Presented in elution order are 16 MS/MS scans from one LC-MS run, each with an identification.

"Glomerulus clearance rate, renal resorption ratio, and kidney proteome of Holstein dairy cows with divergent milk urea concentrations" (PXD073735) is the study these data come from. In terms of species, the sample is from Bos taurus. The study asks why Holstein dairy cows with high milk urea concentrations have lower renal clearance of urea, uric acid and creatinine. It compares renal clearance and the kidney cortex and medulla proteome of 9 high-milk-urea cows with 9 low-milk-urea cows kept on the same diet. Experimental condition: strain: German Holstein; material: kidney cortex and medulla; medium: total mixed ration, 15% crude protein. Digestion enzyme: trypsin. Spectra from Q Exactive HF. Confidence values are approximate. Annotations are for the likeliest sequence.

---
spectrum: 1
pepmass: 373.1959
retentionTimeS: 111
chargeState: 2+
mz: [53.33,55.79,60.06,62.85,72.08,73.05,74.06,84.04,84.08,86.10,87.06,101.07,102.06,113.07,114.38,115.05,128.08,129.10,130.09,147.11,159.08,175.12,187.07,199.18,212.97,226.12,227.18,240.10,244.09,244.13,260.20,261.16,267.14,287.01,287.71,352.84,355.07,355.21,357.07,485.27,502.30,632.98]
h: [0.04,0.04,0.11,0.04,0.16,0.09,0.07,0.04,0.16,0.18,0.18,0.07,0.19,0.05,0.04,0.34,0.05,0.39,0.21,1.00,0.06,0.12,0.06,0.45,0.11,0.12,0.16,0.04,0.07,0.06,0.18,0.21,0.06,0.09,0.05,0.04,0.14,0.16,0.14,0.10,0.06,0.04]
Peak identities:
* 147.11 = y1 +K
* 261.16 = y2 +N
* 502.30 = y4 +QI
* 115.05 = b2 +GG
* 244.09 = b3 +E
* 129.10 = y1-H2O
* 130.09 = y1-NH3
* 244.13 = y2-NH3
* 485.27 = y4-NH3
* 87.06 = a2
* 159.08 = internal GE-CO
* 187.07 = internal GE
* 84.04 = immonium E-H2O
* 84.08 = immonium K-NH3
* 86.10 = immonium L/I
* 101.07 = immonium Q
* 102.06 = immonium E
Ranked matches:
  GGEQINK (85%)
Bond coverage: 4 of 6
Stretches of unproven order: Q4-I5

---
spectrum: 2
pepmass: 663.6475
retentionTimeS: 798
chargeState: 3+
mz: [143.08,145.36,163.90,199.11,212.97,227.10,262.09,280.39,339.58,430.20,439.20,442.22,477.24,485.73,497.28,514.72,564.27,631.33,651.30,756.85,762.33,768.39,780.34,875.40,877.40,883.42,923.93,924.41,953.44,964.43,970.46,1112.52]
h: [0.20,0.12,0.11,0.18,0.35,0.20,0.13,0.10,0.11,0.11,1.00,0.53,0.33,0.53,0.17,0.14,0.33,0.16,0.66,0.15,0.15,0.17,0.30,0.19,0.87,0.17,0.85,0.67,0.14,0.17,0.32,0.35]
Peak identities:
* 477.24 = y5
* 564.27 = y6 +S
* 651.30 = y7 +S
* 780.34 = y8 +E
* 877.40 = y9 +P
* 439.20 = y9 2+
* 964.43 = y10 +S
* 875.40 = y17 2+
* 923.93 = y18 2+ +P
* 143.08 = b2 +AA
* 497.28 = b5 +PTR
* 1112.52 = b11
* 756.85 = b15 2+
* 762.33 = y8-H2O
* 430.20 = y9-H2O 2+
* 199.11 = internal PT
* 227.10 = internal PE
Ranked matches:
  AAPTRPTSQDSPESSSAGSR (90%)
Bond coverage: 9 of 19
Stretches of unproven order: T4-R5, P6-D10, S16-R20

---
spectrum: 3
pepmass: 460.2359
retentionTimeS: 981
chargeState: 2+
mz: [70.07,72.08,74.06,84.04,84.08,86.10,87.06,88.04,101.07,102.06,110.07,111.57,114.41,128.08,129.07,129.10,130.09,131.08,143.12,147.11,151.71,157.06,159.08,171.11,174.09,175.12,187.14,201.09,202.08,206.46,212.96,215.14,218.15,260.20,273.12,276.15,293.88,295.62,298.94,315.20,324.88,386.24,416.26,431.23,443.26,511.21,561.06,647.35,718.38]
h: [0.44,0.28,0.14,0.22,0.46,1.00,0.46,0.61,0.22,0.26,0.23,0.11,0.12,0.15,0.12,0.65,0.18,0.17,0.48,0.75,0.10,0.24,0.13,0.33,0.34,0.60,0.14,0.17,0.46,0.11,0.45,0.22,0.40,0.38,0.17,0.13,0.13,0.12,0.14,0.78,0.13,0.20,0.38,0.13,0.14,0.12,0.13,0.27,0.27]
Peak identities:
* 147.11 = y1 +K
* 218.15 = y2 +A
* 315.20 = y3 +P
* 386.24 = y4 +A
* 647.35 = y6 +NF
* 718.38 = y7 +A
* 202.08 = b2 +NS
* 273.12 = b3 +A
* 129.10 = y1-H2O
* 130.09 = y1-NH3
* 87.06 = a1
* 174.09 = a2
* 70.07 = immonium P
* 84.08 = immonium K-NH3
Ranked matches:
  NSANFAPAK (99%)
Bond coverage: 6 of 8
Stretches of unproven order: N1-S2, N4-F5

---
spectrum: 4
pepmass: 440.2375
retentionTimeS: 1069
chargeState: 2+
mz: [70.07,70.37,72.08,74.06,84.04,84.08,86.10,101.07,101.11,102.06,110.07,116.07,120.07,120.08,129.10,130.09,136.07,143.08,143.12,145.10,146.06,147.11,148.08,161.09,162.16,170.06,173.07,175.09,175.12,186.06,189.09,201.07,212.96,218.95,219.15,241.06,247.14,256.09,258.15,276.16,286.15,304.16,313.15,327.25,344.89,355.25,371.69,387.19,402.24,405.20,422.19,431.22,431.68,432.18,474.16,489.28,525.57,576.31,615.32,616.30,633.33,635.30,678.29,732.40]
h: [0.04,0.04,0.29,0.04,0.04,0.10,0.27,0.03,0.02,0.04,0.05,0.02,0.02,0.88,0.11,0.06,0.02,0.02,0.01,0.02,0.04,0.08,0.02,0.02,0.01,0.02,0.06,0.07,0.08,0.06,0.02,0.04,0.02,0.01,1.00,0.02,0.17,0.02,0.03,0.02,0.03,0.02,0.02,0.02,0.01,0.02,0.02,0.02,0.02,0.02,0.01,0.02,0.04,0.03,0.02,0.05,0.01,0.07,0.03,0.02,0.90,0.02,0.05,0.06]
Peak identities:
* 175.12 = y1 +R
* 402.24 = y3 +VQ
* 489.28 = y4 +S
* 576.31 = y5 +S
* 633.33 = y6 +G
* 732.40 = y7 +V
* 247.14 = b2 +FV
* 304.16 = b3 +G
* 615.32 = y6-H2O
* 616.30 = y6-NH3
* 219.15 = a2
* 72.08 = immonium V
* 84.04 = immonium Q-NH3
* 101.07 = immonium Q
* 120.08 = immonium F
Ranked matches:
  FVGSSVQR (99%)
Bond coverage: 6 of 7
Stretches of unproven order: V6-Q7

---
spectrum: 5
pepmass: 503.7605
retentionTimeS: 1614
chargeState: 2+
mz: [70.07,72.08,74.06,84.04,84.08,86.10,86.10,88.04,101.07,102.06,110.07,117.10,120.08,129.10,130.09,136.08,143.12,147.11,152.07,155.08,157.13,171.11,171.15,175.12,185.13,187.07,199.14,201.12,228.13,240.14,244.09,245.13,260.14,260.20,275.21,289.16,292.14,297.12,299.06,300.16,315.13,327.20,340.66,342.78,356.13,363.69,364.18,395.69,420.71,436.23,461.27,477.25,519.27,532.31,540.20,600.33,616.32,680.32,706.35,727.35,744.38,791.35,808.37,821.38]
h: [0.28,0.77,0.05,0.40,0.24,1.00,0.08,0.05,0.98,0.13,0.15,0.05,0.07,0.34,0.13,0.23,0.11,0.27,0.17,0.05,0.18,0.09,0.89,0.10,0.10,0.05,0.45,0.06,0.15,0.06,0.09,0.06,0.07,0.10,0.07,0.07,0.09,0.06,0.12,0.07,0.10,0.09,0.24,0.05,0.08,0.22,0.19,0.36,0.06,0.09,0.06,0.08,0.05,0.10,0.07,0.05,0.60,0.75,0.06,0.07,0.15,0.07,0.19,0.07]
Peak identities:
* 175.12 = y1 +R
* 289.16 = y2 +N
* 436.23 = y3 +F
* 292.14 = y4 2+ +M[Oxidation]
* 680.32 = y5 +P
* 340.66 = y5 2+
* 808.37 = y6 +Q
* 199.14 = b2 +VV
* 327.20 = b3 +Q
* 260.14 = y4-CH4SO 2+
* 616.32 = y5-CH4SO
* 744.38 = y6-CH4SO
* 791.35 = y6-NH3
* 171.15 = a2
* 70.07 = immonium P
* 72.08 = immonium V
* 84.04 = immonium Q-NH3
* 101.07 = immonium Q
* 120.08 = immonium F
Ranked matches:
  VVQPM[Oxidation]FNR (99%)
Bond coverage: 6 of 7
Stretches of unproven order: none

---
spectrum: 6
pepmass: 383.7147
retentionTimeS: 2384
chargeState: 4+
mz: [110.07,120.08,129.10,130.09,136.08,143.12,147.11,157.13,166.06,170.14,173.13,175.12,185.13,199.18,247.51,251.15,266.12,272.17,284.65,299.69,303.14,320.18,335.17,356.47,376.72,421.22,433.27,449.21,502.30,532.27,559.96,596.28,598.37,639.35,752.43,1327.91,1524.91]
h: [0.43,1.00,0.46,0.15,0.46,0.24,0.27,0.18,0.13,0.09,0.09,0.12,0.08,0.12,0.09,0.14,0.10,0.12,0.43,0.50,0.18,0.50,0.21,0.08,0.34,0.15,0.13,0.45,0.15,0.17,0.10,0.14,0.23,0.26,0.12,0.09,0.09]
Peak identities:
* 147.11 = y1 +K
* 502.30 = y4 +QNL
* 639.35 = y5 +H
* 320.18 = y5 2+
* 752.43 = y6 +L
* 376.72 = y6 2+
* 433.27 = y7 2+ +I
* 449.21 = b3 +YRE
* 596.28 = b4 +F
* 129.10 = y1-H2O
* 130.09 = y1-NH3
* 303.14 = b2-NH3
* 421.22 = a3
* 157.13 = internal AI-CO
* 185.13 = internal AI
* 251.15 = internal LH
* 266.12 = internal HQ
* 110.07 = immonium H
* 120.08 = immonium F
* 136.08 = immonium Y
Ranked matches:
  YREFAILHQNLK (99%)
Bond coverage: 7 of 11
Stretches of unproven order: Y1-E3, Q9-L11

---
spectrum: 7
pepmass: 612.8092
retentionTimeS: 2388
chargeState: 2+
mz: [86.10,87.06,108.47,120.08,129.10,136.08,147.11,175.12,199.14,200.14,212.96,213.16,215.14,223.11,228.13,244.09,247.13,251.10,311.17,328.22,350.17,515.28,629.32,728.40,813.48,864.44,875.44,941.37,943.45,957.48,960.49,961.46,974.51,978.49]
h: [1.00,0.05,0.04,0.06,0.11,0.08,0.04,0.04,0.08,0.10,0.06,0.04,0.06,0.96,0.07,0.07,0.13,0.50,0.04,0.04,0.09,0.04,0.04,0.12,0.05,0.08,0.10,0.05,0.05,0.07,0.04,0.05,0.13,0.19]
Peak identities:
* 247.13 = y2 +ID
* 875.44 = y8
* 974.51 = y9 +V
* 251.10 = b2 +SY
* 350.17 = b3 +V
* 864.44 = b8
* 978.49 = b9 +N
* 957.48 = y9-NH3
* 961.46 = b9-NH3
* 223.11 = a2
* 200.14 = internal NI-CO
* 228.13 = internal NI
* 244.09 = internal EN
* 86.10 = immonium L/I
* 87.06 = immonium N
* 136.08 = immonium Y
Ranked matches:
  SYVSKGLENID (90%)
Bond coverage: 4 of 10
Stretches of unproven order: S1-Y2, S4-E8, I10-D11

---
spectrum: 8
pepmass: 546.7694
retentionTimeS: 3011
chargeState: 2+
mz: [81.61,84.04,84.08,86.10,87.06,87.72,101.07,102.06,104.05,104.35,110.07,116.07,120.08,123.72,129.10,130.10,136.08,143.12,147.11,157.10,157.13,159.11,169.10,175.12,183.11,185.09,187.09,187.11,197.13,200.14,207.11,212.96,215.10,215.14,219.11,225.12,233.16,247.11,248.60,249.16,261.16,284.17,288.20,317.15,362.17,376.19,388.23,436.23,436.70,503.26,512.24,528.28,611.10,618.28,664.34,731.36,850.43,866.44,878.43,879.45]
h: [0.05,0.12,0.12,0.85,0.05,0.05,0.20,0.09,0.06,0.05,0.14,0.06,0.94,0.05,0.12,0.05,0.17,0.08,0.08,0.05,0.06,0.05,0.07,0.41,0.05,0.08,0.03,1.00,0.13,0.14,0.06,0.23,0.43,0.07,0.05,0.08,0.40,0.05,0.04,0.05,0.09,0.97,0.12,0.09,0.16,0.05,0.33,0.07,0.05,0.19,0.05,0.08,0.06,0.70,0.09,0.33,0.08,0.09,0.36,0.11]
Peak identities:
* 175.12 = y1 +R
* 388.23 = y4 +GGV
* 503.26 = y5 +D
* 618.28 = y6 +D
* 731.36 = y7 +I
* 878.43 = y8 +F
* 215.10 = b2 +DV
* 362.17 = b3 +F
* 187.11 = a2
* 129.10 = internal GV-CO
* 157.10 = internal GV
* 233.16 = internal FI-CO
* 261.16 = internal FI
* 376.19 = internal FID
* 86.10 = immonium L/I
* 120.08 = immonium F
Ranked matches:
  DVFIDDGGVR (99%)
Bond coverage: 6 of 9
Stretches of unproven order: D1-V2, G7-V9

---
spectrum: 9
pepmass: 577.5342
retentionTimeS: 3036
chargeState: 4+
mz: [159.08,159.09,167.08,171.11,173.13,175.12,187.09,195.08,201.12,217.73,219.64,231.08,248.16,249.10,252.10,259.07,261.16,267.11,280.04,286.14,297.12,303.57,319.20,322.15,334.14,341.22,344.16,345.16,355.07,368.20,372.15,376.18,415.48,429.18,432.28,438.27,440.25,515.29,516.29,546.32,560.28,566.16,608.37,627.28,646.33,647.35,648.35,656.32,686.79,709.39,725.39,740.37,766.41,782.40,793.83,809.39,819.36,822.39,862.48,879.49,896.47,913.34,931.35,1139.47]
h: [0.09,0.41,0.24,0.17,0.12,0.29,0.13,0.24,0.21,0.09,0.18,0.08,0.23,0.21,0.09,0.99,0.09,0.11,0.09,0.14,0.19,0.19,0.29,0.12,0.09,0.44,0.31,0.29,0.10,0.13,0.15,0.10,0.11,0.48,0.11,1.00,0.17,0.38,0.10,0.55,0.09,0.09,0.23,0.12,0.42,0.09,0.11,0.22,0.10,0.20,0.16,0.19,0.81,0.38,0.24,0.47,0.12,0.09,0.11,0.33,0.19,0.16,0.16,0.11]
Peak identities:
* 341.22 = y3 +PPK
* 171.11 = y3 2+
* 438.27 = y4 +P
* 219.64 = y4 2+
* 608.37 = y6 +GL
* 267.11 = b2 +EH
* 931.35 = b8
* 686.79 = b12 2+
* 793.83 = b14 2+ +VD
* 249.10 = b2-H2O
* 913.34 = b8-H2O
* 1139.47 = b10-NH3
* 334.14 = internal FGE
* 656.32 = internal PKDTVD
Ranked matches:
  EHFGEESDPKDTVDIGLPPPK (90%)
Bond coverage: 7 of 20
Stretches of unproven order: E1-H2, F3-D8, P9-T12, V13-D14, G16-L17, P19-K21

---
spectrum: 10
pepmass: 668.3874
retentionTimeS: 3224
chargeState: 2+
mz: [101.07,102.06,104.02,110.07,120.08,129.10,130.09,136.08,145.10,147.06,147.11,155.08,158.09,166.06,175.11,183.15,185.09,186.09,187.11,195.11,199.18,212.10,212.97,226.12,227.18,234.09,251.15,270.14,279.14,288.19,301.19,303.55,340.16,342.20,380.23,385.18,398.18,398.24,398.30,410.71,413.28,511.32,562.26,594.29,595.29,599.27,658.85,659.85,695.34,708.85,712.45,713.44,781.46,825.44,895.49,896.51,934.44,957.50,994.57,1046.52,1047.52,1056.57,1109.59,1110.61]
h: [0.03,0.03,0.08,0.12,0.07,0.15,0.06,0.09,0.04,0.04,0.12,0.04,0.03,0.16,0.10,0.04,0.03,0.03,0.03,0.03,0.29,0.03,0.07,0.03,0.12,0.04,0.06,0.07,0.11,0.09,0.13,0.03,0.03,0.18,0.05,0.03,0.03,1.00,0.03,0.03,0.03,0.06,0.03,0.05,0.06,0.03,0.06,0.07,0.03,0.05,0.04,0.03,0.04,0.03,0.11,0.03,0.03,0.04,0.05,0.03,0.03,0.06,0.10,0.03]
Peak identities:
* 147.11 = y1 +K
* 301.19 = y3 +PG
* 398.24 = y4 +P
* 511.32 = y5 +L
* 781.46 = y8 +GNV
* 895.49 = y9 +N
* 994.57 = y10 +V
* 1109.59 = y11 +D
* 227.18 = b2 +IL
* 342.20 = b3 +D
* 825.44 = b8
* 129.10 = y1-H2O
* 130.09 = y1-NH3
* 187.11 = y2-NH3
* 380.23 = y4-H2O
* 199.18 = a2
* 155.08 = internal PG
* 195.11 = internal PP
* 385.18 = internal VNGN
Ranked matches:
  ILDVNGNVLPPGK (99%)
Bond coverage: 8 of 12
Stretches of unproven order: G6-V8, P11-G12

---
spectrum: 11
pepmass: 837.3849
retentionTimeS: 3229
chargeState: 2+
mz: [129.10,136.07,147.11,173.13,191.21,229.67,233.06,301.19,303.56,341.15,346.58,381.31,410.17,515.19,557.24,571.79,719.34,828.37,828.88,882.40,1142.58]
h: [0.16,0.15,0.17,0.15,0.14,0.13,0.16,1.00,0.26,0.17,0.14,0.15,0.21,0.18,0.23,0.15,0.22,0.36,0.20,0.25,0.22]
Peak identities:
* 147.11 = y1 +K
* 301.19 = y3 +PG
* 719.34 = y7
* 882.40 = y8 +Y
* 129.10 = y1-H2O
* 341.15 = b3-NH3
* 515.19 = b4-NH3
* 828.37 = precursor-H2O 2+
* 828.88 = precursor-NH3 2+
* 136.07 = immonium Y
Ranked matches:
  QTQC[Propionamide]FLYMASEPGK (90%)
Bond coverage: 4 of 13
Stretches of unproven order: Q1-L6, M8-E11, P12-G13

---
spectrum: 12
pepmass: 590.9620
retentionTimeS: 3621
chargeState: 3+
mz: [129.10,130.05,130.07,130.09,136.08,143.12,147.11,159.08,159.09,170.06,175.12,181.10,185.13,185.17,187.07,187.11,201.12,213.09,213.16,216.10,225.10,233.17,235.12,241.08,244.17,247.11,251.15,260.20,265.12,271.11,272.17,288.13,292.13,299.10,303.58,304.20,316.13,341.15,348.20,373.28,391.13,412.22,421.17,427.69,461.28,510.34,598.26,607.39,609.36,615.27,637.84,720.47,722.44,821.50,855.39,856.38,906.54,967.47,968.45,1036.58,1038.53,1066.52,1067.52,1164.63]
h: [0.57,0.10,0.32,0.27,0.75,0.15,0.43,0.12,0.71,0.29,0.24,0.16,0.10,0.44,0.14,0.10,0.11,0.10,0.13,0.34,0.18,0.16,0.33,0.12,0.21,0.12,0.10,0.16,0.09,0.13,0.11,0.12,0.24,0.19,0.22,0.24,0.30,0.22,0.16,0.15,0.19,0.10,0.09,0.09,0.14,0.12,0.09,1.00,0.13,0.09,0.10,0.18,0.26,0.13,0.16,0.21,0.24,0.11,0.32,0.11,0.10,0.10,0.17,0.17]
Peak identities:
* 147.11 = y1 +K
* 260.20 = y2 +L
* 373.28 = y3 +L
* 510.34 = y4 +H
* 607.39 = y5 +P
* 304.20 = y5 2+
* 720.47 = y6 +L
* 906.54 = y8 +GE
* 1164.63 = y10 +EE
* 316.13 = b2 +WE
* 129.10 = y1-H2O
* 130.09 = y1-NH3
* 637.84 = y11-H2O 2+
* 288.13 = a2
* 348.20 = internal LPH
* 421.17 = internal EYQ
* 461.28 = internal LPHL
* 136.08 = immonium Y
* 159.09 = immonium W
Ranked matches:
  WEYQEEGELPHLLK (99%)
Bond coverage: 9 of 13
Stretches of unproven order: W1-E2, Y3-Q4, G7-E8

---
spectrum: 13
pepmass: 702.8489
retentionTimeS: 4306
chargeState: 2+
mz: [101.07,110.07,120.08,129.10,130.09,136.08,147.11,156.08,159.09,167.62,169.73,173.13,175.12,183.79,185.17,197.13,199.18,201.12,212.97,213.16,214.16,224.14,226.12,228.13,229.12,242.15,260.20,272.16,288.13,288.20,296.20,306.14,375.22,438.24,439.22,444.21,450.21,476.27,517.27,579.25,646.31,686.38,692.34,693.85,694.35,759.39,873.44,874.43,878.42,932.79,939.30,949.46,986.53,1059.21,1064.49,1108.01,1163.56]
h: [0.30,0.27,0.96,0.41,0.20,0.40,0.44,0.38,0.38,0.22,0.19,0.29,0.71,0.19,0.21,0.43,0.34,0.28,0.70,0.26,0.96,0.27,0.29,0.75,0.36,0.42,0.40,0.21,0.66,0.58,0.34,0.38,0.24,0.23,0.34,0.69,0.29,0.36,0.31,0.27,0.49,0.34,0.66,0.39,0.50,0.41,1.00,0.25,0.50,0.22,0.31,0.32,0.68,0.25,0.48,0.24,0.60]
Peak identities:
* 175.12 = y1 +R
* 450.21 = y4 +MGS
* 579.25 = y5 +E
* 692.34 = y6 +I
* 878.42 = y7 +W
* 949.46 = y8 +A
* 1064.49 = y9 +D
* 1163.56 = y10 +V
* 242.15 = b2 +QL
* 224.14 = b2-H2O
* 438.24 = b4-H2O
* 439.22 = b4-NH3
* 101.07 = a1
* 214.16 = a2
* 693.85 = precursor-H2O 2+
* 694.35 = precursor-NH3 2+
* 159.09 = immonium W
Ranked matches:
  QLVDAWIEMGSR (99%)
Bond coverage: 8 of 11
Stretches of unproven order: Q1-L2, M9-S11

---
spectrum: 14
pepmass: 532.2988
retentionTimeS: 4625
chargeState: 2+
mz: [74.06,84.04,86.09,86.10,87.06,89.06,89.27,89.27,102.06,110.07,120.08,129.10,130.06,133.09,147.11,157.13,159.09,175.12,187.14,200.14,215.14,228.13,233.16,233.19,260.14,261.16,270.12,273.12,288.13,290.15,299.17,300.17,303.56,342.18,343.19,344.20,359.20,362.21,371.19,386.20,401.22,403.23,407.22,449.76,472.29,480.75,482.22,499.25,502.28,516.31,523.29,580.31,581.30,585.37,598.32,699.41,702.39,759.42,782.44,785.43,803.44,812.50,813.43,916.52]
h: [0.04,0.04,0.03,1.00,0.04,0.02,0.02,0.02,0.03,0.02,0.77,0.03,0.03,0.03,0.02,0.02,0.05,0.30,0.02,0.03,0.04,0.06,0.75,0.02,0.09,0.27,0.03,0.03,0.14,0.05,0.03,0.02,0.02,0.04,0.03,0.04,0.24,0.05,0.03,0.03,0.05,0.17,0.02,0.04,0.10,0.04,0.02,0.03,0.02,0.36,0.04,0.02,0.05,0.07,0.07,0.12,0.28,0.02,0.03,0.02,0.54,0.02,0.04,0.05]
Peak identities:
* 175.12 = y1 +R
* 290.15 = y2 +D
* 403.23 = y3 +L
* 516.31 = y4 +I
* 702.39 = y5 +W
* 803.44 = y6 +T
* 916.52 = y7 +L
* 261.16 = b2 +FL
* 362.21 = b3 +T
* 273.12 = y2-NH3
* 386.20 = y3-NH3
* 785.43 = y6-H2O
* 449.76 = y7-H2O 2+
* 344.20 = b3-H2O
* 233.16 = a2
* 523.29 = precursor-H2O 2+
* 187.14 = internal LT-CO
* 215.14 = internal LT
* 260.14 = internal TW-CO
* 270.12 = internal TW-H2O
* 288.13 = internal TW
* 401.22 = internal LTW
* 74.06 = immonium T
* 86.10 = immonium L/I
* 120.08 = immonium F
* 159.09 = immonium W
Ranked matches:
  FLTWILDR (99%)
Bond coverage: 7 of 7
Stretches of unproven order: none
Looks chimeric with: QLEQVIAINLLPSR (3+), giving y3 359.20, b3 371.19, y4 472.29, b4 499.25, y5 585.37, b5 598.32, y6 699.41, b7 782.44

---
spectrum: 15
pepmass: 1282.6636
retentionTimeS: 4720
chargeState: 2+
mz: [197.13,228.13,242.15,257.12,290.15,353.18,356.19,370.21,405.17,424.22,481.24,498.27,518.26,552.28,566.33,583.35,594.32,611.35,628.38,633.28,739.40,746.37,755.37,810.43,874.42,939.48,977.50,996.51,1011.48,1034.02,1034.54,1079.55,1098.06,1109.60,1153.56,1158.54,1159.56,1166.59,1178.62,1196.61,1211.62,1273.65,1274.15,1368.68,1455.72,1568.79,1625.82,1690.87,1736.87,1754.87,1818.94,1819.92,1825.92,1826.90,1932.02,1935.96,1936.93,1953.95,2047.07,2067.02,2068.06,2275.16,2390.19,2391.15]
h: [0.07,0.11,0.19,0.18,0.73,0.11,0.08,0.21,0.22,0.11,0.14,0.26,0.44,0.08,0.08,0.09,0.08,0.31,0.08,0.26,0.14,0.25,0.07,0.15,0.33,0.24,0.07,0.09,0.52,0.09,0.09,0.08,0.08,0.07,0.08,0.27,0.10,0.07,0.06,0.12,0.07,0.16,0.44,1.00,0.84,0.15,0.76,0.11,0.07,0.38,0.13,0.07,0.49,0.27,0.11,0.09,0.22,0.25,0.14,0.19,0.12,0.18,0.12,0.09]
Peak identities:
* 290.15 = y2 +DR
* 405.17 = y3 +D
* 518.26 = y4 +I
* 633.28 = y5 +D
* 746.37 = y6 +L
* 874.42 = y7 +Q
* 1011.48 = y8 +H
* 1158.54 = y9 +F
* 1368.68 = y11 +PL
* 1455.72 = y12 +S
* 1568.79 = y13 +L
* 1625.82 = y14 +G
* 1754.87 = y15 +E
* 1825.92 = y16 +A
* 1953.95 = y17 +Q
* 977.50 = y17 2+
* 2067.02 = y18 +L
* 1034.02 = y18 2+
* 1098.06 = y19 2+ +Q
* 1211.62 = y21 2+ +VQ
* 242.15 = b3 +AAV
* 370.21 = b4 +Q
* 498.27 = b5 +Q
* 611.35 = b6 +L
* 739.40 = b7 +Q
* 810.43 = b8 +A
* 939.48 = b9 +E
* 996.51 = b10 +G
* 1109.60 = b11 +L
* 1196.61 = b12 +S
* 1690.87 = b16
* 1818.94 = b17 +Q
* 1932.02 = b18 +L
* 2047.07 = b19 +D
* 2275.16 = b21 +ID
* 2390.19 = b22 +D
* 1736.87 = y15-H2O
* 1935.96 = y17-H2O
* 1936.93 = y17-NH3
* 1153.56 = y20-NH3 2+
* 353.18 = b4-NH3
* 481.24 = b5-NH3
* 594.32 = b6-NH3
* 1178.62 = b12-H2O
* 583.35 = a6
* 1273.65 = precursor-H2O 2+
* 1274.15 = precursor-NH3 2+
* 228.13 = internal VQ
* 257.12 = internal QQ
* 356.19 = internal VQQ
Ranked matches:
  AAVQQLQAEGLSPLFHQLDIDDR (99%)
Bond coverage: 20 of 22
Stretches of unproven order: P13-L14

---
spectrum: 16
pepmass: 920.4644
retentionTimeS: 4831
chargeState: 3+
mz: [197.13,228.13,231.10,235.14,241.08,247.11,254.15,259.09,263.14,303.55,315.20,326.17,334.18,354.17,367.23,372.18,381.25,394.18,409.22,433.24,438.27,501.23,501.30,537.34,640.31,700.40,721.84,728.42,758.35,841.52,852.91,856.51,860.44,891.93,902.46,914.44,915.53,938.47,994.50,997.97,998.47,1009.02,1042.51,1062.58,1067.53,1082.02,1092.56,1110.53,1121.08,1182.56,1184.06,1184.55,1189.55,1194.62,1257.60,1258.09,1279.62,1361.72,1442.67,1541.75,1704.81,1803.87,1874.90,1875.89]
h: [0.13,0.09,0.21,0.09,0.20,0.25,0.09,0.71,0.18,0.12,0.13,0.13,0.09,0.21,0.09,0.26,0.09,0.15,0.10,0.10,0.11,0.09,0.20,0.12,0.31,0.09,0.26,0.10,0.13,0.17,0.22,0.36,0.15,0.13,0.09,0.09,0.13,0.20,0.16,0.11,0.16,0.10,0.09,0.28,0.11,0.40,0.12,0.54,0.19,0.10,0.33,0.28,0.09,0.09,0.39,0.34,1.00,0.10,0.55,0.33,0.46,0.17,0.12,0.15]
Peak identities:
* 1067.53 = y8
* 1182.56 = y9 +D
* 1279.62 = y10 +P
* 640.31 = y10 2+
* 1442.67 = y11 +Y
* 721.84 = y11 2+
* 1541.75 = y12 +V
* 1704.81 = y13 +Y
* 852.91 = y13 2+
* 1803.87 = y14 +V
* 902.46 = y14 2+
* 1874.90 = y15 +A
* 994.50 = y16 2+ +L
* 1092.56 = y18 2+ +PV
* 1121.08 = y19 2+ +G
* 1194.62 = y20 2+ +F
* 259.09 = b2 +EE
* 372.18 = b3 +I
* 241.08 = b2-H2O
* 354.17 = b3-H2O
* 501.23 = b4-H2O
* 231.10 = a2
* 197.13 = internal PV
* 235.14 = internal VY-CO
* 254.15 = internal GPV
* 263.14 = internal VY
* 334.18 = internal AVY
* 367.23 = internal GPVL
* 381.25 = internal PVLA
* 433.24 = internal AVYV
* 1875.89 = y15 iso1
Ranked matches:
  EEIFGPVLAVYVYPDEEYKETLR (99%)
Bond coverage: 13 of 22
Stretches of unproven order: P6-V7, E16-R23